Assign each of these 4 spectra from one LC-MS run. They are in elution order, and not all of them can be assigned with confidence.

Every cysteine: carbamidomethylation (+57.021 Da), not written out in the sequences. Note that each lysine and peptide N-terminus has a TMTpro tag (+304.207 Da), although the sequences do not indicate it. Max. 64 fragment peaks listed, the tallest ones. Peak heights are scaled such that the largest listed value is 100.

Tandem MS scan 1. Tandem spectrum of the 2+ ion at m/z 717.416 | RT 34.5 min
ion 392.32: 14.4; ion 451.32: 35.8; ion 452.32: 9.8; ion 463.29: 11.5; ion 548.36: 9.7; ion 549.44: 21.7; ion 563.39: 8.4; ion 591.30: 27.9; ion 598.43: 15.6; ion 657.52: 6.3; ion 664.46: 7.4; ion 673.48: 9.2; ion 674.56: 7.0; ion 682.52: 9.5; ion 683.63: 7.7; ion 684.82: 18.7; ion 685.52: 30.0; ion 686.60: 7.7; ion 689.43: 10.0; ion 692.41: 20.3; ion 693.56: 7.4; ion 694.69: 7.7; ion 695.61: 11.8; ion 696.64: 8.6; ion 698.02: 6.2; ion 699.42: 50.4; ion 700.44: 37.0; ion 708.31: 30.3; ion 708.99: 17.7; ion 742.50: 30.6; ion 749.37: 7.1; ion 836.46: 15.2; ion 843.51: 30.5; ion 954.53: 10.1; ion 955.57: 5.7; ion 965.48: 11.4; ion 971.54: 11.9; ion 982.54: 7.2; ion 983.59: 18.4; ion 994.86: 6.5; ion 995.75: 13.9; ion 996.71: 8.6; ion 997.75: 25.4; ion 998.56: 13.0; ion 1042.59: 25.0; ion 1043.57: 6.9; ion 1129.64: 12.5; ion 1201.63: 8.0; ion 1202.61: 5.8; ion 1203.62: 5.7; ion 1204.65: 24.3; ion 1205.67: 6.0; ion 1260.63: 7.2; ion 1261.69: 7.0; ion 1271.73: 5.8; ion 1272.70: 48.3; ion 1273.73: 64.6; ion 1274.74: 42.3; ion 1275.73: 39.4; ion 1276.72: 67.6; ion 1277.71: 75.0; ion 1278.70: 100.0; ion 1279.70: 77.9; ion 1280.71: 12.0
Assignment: SAQTGSFK
Match confidence: 0.99
Chemical formula: C51[13C]14H106N12[15N]4O19 | Calculated monoisotopic mass: 1432.8171 Da | Order not fixed by the main ion series: none
Ions assigned:
ion 392.32: 14.4 [b1]; ion 451.32: 35.8 [y1]; ion 452.32: 9.8 [y1 iso1]; ion 463.29: 11.5 [b2]; ion 548.36: 9.7 [none]; ion 549.44: 21.7 [none]; ion 563.39: 8.4 [a3]; ion 591.30: 27.9 [b3]; ion 598.43: 15.6 [y2]; ion 657.52: 6.3 [none]; ion 664.46: 7.4 [a4]; ion 673.48: 9.2 [none]; ion 674.56: 7.0 [none]; ion 682.52: 9.5 [none]; ion 683.63: 7.7 [none]; ion 684.82: 18.7 [none]; ion 685.52: 30.0 [y3]; ion 686.60: 7.7 [y3 iso1]; ion 689.43: 10.0 [none]; ion 692.41: 20.3 [b4]; ion 693.56: 7.4 [b4 iso1]; ion 694.69: 7.7 [none]; ion 695.61: 11.8 [none]; ion 696.64: 8.6 [none]; ion 698.02: 6.2 [none]; ion 699.42: 50.4 [none]; ion 700.44: 37.0 [none]; ion 708.31: 30.3 [prec-H2O(2+)]; ion 708.99: 17.7 [none]; ion 742.50: 30.6 [y4]; ion 749.37: 7.1 [b5]; ion 836.46: 15.2 [b6]; ion 843.51: 30.5 [y5]; ion 954.53: 10.1 [y6-NH3]; ion 955.57: 5.7 [none]; ion 965.48: 11.4 [b7-H2O]; ion 971.54: 11.9 [y6]; ion 982.54: 7.2 [none]; ion 983.59: 18.4 [b7]; ion 994.86: 6.5 [none]; ion 995.75: 13.9 [none]; ion 996.71: 8.6 [none]; ion 997.75: 25.4 [none]; ion 998.56: 13.0 [none]; ion 1042.59: 25.0 [y7]; ion 1043.57: 6.9 [y7 iso1]; ion 1129.64: 12.5 [none]; ion 1201.63: 8.0 [none]; ion 1202.61: 5.8 [none]; ion 1203.62: 5.7 [none]; ion 1204.65: 24.3 [none]; ion 1205.67: 6.0 [none]; ion 1260.63: 7.2 [none]; ion 1261.69: 7.0 [none]; ion 1271.73: 5.8 [none]; ion 1272.70: 48.3 [none]; ion 1273.73: 64.6 [none]; ion 1274.74: 42.3 [none]; ion 1275.73: 39.4 [none]; ion 1276.72: 67.6 [none]; ion 1277.71: 75.0 [none]; ion 1278.70: 100.0 [none]; ion 1279.70: 77.9 [none]; ion 1280.71: 12.0 [none]

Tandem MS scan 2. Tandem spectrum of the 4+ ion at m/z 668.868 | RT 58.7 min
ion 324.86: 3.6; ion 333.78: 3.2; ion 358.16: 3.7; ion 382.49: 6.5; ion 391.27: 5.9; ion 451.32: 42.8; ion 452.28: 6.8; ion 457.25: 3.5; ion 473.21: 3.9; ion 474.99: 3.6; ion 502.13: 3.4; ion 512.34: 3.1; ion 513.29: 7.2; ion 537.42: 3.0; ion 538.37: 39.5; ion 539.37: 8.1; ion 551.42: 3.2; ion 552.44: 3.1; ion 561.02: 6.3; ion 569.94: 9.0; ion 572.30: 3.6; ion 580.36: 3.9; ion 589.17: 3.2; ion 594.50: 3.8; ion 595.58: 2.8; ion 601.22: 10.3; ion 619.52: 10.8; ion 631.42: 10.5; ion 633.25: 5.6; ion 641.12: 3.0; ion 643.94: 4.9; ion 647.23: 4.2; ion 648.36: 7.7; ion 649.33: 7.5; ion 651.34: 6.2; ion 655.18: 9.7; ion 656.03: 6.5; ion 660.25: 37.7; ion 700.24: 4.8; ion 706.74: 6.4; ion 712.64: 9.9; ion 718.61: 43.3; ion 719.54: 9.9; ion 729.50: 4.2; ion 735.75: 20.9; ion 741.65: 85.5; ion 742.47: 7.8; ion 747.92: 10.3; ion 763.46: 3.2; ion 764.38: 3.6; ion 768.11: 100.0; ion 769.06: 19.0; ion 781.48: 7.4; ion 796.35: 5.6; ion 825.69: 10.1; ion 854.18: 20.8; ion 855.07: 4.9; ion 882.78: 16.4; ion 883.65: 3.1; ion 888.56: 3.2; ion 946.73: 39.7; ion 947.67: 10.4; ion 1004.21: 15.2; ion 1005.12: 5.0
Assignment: SLGNVIHPDVVVN[Deamidated]GGQDQSK
Match confidence: 0.85
Chemical formula: C103[13C]14H192N28[15N]4O38 | Calculated monoisotopic mass: 2671.4426 Da | Order not fixed by the main ion series: S1-I6, H7-V12
Ions assigned:
ion 324.86: 3.6 [none]; ion 333.78: 3.2 [none]; ion 358.16: 3.7 [none]; ion 382.49: 6.5 [none]; ion 391.27: 5.9 [none]; ion 451.32: 42.8 [y1]; ion 452.28: 6.8 [y1 iso1]; ion 457.25: 3.5 [none]; ion 473.21: 3.9 [none]; ion 474.99: 3.6 [none]; ion 502.13: 3.4 [none]; ion 512.34: 3.1 [none]; ion 513.29: 7.2 [none]; ion 537.42: 3.0 [none]; ion 538.37: 39.5 [y2]; ion 539.37: 8.1 [y2 iso1]; ion 551.42: 3.2 [none]; ion 552.44: 3.1 [none]; ion 561.02: 6.3 [none]; ion 569.94: 9.0 [y8(2+)]; ion 572.30: 3.6 [none]; ion 580.36: 3.9 [none]; ion 589.17: 3.2 [none]; ion 594.50: 3.8 [none]; ion 595.58: 2.8 [none]; ion 601.22: 10.3 [none]; ion 619.52: 10.8 [b9(2+) or y9(2+)]; ion 631.42: 10.5 [none]; ion 633.25: 5.6 [none]; ion 641.12: 3.0 [none]; ion 643.94: 4.9 [none]; ion 647.23: 4.2 [none]; ion 648.36: 7.7 [none]; ion 649.33: 7.5 [none]; ion 651.34: 6.2 [none]; ion 655.18: 9.7 [none]; ion 656.03: 6.5 [none]; ion 660.25: 37.7 [none]; ion 700.24: 4.8 [none]; ion 706.74: 6.4 [none]; ion 712.64: 9.9 [none]; ion 718.61: 43.3 [y11(2+) or b11(2+)]; ion 719.54: 9.9 [none]; ion 729.50: 4.2 [none]; ion 735.75: 20.9 [none]; ion 741.65: 85.5 [none]; ion 742.47: 7.8 [none]; ion 747.92: 10.3 [none]; ion 763.46: 3.2 [y4-H2O]; ion 764.38: 3.6 [none]; ion 768.11: 100.0 [b12(2+)]; ion 769.06: 19.0 [none]; ion 781.48: 7.4 [y4]; ion 796.35: 5.6 [none]; ion 825.69: 10.1 [b13(2+)]; ion 854.18: 20.8 [b14(2+)]; ion 855.07: 4.9 [none]; ion 882.78: 16.4 [b15(2+)]; ion 883.65: 3.1 [none]; ion 888.56: 3.2 [b6]; ion 946.73: 39.7 [b16(2+)]; ion 947.67: 10.4 [none]; ion 1004.21: 15.2 [b17(2+)]; ion 1005.12: 5.0 [none]

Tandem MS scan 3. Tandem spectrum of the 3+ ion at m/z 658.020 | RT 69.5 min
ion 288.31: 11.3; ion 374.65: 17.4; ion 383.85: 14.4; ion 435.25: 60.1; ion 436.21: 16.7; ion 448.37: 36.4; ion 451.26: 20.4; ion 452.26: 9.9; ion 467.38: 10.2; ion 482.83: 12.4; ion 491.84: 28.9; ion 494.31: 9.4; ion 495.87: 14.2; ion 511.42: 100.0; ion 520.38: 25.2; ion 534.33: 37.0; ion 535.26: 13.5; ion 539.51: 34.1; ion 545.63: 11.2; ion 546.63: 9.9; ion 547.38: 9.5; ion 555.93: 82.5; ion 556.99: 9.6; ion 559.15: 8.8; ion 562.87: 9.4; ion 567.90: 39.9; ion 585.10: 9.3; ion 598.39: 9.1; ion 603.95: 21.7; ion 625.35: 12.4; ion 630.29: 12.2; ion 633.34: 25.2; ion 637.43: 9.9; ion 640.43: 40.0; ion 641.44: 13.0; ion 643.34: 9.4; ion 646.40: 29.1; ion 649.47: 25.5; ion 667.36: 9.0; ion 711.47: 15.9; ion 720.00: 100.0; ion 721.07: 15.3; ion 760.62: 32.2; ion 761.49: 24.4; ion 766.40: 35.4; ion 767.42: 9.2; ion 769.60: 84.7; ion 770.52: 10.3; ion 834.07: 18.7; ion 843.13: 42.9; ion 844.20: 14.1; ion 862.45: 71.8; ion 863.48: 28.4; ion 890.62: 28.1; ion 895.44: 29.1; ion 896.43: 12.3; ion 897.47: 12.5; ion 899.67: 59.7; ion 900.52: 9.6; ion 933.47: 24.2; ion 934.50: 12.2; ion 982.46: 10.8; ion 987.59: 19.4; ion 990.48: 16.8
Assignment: FQSVESGANN[Deamidated]VVFIR
Match confidence: 0.60
Lower-ranked matches: FQSVESGAN[Deamidated]NVVFIR 0.35
These differ only in where the modification sits.
Ions assigned (best match):
ion 288.31: 11.3 [y2]; ion 374.65: 17.4 [none]; ion 383.85: 14.4 [none]; ion 435.25: 60.1 [y3]; ion 436.21: 16.7 [y3 iso1]; ion 448.37: 36.4 [none]; ion 451.26: 20.4 [none]; ion 452.26: 9.9 [none]; ion 467.38: 10.2 [y8(2+)]; ion 482.83: 12.4 [none]; ion 491.84: 28.9 [none]; ion 494.31: 9.4 [none]; ion 495.87: 14.2 [y9(2+)]; ion 511.42: 100.0 [b7-H2O(2+)]; ion 520.38: 25.2 [b7(2+)]; ion 534.33: 37.0 [y4]; ion 535.26: 13.5 [y4 iso1]; ion 539.51: 34.1 [y10(2+)]; ion 545.63: 11.2 [none]; ion 546.63: 9.9 [none]; ion 547.38: 9.5 [none]; ion 555.93: 82.5 [b8(2+)]; ion 556.99: 9.6 [none]; ion 559.15: 8.8 [none]; ion 562.87: 9.4 [none]; ion 567.90: 39.9 [none]; ion 585.10: 9.3 [none]; ion 598.39: 9.1 [none]; ion 603.95: 21.7 [y11(2+) or b9-H2O(2+)]; ion 625.35: 12.4 [none]; ion 630.29: 12.2 [none]; ion 633.34: 25.2 [y5]; ion 637.43: 9.9 [none]; ion 640.43: 40.0 [none]; ion 641.44: 13.0 [none]; ion 643.34: 9.4 [none]; ion 646.40: 29.1 [none]; ion 649.47: 25.5 [none]; ion 667.36: 9.0 [b3]; ion 711.47: 15.9 [none]; ion 720.00: 100.0 [b11(2+)]; ion 721.07: 15.3 [none]; ion 760.62: 32.2 [y14(2+) or b12-H2O(2+)]; ion 761.49: 24.4 [none]; ion 766.40: 35.4 [b4]; ion 767.42: 9.2 [b4 iso1]; ion 769.60: 84.7 [b12(2+)]; ion 770.52: 10.3 [none]; ion 834.07: 18.7 [b13-H2O(2+)]; ion 843.13: 42.9 [b13(2+)]; ion 844.20: 14.1 [none]; ion 862.45: 71.8 [y7]; ion 863.48: 28.4 [y7 iso1]; ion 890.62: 28.1 [b14-H2O(2+)]; ion 895.44: 29.1 [b5]; ion 896.43: 12.3 [b5 iso1]; ion 897.47: 12.5 [none]; ion 899.67: 59.7 [b14(2+)]; ion 900.52: 9.6 [none]; ion 933.47: 24.2 [y8]; ion 934.50: 12.2 [y8 iso1]; ion 982.46: 10.8 [b6]; ion 987.59: 19.4 [none]; ion 990.48: 16.8 [y9]

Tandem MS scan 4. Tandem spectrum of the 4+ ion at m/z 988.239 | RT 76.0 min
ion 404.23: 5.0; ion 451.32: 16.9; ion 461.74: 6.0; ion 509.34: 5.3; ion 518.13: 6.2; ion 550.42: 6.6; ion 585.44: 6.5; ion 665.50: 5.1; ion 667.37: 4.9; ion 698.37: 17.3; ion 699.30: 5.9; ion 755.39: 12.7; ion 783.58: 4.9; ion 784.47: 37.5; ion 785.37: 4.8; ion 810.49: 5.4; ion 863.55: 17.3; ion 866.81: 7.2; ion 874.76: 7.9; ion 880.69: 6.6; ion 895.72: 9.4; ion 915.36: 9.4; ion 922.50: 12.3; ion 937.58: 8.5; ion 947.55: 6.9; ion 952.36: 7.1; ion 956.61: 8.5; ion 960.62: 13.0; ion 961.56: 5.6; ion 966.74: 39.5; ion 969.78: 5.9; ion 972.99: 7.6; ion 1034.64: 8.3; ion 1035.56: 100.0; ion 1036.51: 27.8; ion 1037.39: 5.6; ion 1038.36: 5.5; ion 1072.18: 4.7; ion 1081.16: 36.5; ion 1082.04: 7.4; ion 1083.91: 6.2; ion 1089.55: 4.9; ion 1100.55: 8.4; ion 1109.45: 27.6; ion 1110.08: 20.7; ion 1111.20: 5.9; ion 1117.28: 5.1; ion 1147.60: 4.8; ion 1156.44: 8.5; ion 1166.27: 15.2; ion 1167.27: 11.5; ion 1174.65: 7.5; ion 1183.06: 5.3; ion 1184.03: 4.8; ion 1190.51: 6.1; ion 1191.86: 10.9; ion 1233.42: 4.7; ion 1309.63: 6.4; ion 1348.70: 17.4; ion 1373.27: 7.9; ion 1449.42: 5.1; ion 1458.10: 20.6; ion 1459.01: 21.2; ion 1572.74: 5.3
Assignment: GFP[Oxidation]GDAGLP[Oxidation]GPP[Oxidation]GFLGPP[Oxidation]GPAGTP[Oxidation]GQIDCDTDVK
Match confidence: 0.30
Ions assigned:
ion 404.23: 5.0 [none]; ion 451.32: 16.9 [y1]; ion 461.74: 6.0 [none]; ion 509.34: 5.3 [b2]; ion 518.13: 6.2 [none]; ion 550.42: 6.6 [y2]; ion 585.44: 6.5 [none]; ion 665.50: 5.1 [y3]; ion 667.37: 4.9 [none]; ion 698.37: 17.3 [none]; ion 699.30: 5.9 [none]; ion 755.39: 12.7 [none]; ion 783.58: 4.9 [none]; ion 784.47: 37.5 [y11(2+)]; ion 785.37: 4.8 [none]; ion 810.49: 5.4 [none]; ion 863.55: 17.3 [y13(2+) or y5-H2O]; ion 866.81: 7.2 [none]; ion 874.76: 7.9 [none]; ion 880.69: 6.6 [none]; ion 895.72: 9.4 [b16(2+)]; ion 915.36: 9.4 [none]; ion 922.50: 12.3 [b7]; ion 937.58: 8.5 [none]; ion 947.55: 6.9 [y15(2+)]; ion 952.36: 7.1 [none]; ion 956.61: 8.5 [none]; ion 960.62: 13.0 [none]; ion 961.56: 5.6 [none]; ion 966.74: 39.5 [none]; ion 969.78: 5.9 [none]; ion 972.99: 7.6 [none]; ion 1034.64: 8.3 [none]; ion 1035.56: 100.0 [b8]; ion 1036.51: 27.8 [b8 iso1]; ion 1037.39: 5.6 [none]; ion 1038.36: 5.5 [none]; ion 1072.18: 4.7 [none]; ion 1081.16: 36.5 [y18(2+)]; ion 1082.04: 7.4 [none]; ion 1083.91: 6.2 [none]; ion 1089.55: 4.9 [none]; ion 1100.55: 8.4 [y19-H2O(2+)]; ion 1109.45: 27.6 [y19(2+)]; ion 1110.08: 20.7 [none]; ion 1111.20: 5.9 [none]; ion 1117.28: 5.1 [none]; ion 1147.60: 4.8 [none]; ion 1156.44: 8.5 [y7]; ion 1166.27: 15.2 [y20(2+)]; ion 1167.27: 11.5 [none]; ion 1174.65: 7.5 [none]; ion 1183.06: 5.3 [b23-H2O(2+)]; ion 1184.03: 4.8 [none]; ion 1190.51: 6.1 [none]; ion 1191.86: 10.9 [b23(2+)]; ion 1233.42: 4.7 [none]; ion 1309.63: 6.4 [none]; ion 1348.70: 17.4 [none]; ion 1373.27: 7.9 [y24(2+)]; ion 1449.42: 5.1 [none]; ion 1458.10: 20.6 [y26(2+)]; ion 1459.01: 21.2 [none]; ion 1572.74: 5.3 [none]

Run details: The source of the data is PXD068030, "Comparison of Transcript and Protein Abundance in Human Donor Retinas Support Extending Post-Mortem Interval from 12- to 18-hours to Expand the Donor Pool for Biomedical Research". Organism of origin: Homo sapiens. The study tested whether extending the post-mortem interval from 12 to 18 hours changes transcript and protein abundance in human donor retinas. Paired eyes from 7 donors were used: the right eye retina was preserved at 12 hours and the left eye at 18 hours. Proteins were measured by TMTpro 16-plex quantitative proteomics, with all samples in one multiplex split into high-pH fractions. Sample details: material: retina (macular punch inferior to fovea); mixed in multiplex: post-mortem interval 12 h and 18 h, 7 donors; fraction: high pH fraction 26% acetonitrile. Digested with trypsin. The mass spectrometer used was Orbitrap Eclipse, with CID as the fragmentation method. MS2 resolution: low (0.5 m/z tolerance).